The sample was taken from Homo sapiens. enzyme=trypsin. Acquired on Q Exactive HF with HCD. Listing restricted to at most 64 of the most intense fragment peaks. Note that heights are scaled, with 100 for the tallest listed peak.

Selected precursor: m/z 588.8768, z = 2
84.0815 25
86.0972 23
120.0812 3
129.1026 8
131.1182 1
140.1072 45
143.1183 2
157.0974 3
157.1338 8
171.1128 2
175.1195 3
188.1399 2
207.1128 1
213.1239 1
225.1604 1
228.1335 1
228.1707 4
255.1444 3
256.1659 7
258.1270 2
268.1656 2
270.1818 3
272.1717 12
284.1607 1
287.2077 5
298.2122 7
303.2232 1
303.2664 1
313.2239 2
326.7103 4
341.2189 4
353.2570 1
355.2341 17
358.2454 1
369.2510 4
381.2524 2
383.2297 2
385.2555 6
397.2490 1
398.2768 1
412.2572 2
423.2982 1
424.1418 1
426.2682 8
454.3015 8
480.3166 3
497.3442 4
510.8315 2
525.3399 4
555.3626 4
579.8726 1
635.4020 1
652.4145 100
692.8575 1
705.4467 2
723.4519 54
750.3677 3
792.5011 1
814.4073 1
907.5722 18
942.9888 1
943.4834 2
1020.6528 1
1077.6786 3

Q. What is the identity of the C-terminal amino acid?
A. Arginine (R).

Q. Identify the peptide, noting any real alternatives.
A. VGLK(+56.03)APGIIPR (0.90)

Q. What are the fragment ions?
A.
L/I immonium	86.0972
a2	129.1026
GL-CO internal	143.1183
b2	157.0974
GL internal	171.1128
y1	175.1195
K(+56.03)A-CO internal	228.1707
y2-NH3	255.1444
K(+56.03)A internal	256.1659
PGI internal	268.1656
b3	270.1818
y2	272.1717
LK(+56.03) internal	298.2122
y6^2+	326.7103
GLK(+56.03) internal	355.2341
LK(+56.03)A internal	369.2510
PGII internal	381.2524
y3	385.2555
GLK(+56.03)A internal	426.2682
b4	454.3015
a5	497.3442
y9^2+	510.8315
b5	525.3399
y5	555.3626
precursor-H2O^2+	579.8726
y6	652.4145
y7	723.4519
b8	792.5011
y8	907.5722
y9	1020.6528
y10	1077.6786

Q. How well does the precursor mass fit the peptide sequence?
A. Against the calculated m/z of 588.8768, the error is 0.0 ppm.

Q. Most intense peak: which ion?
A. m/z 652.4145 is labelled y6, which refers to the last 6 residues (PGIIPR), charge 1+.

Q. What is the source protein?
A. ATP synthase F(1) complex subunit alpha, mitochondrial (ATP5F1A, P25705), residues 172 to 182.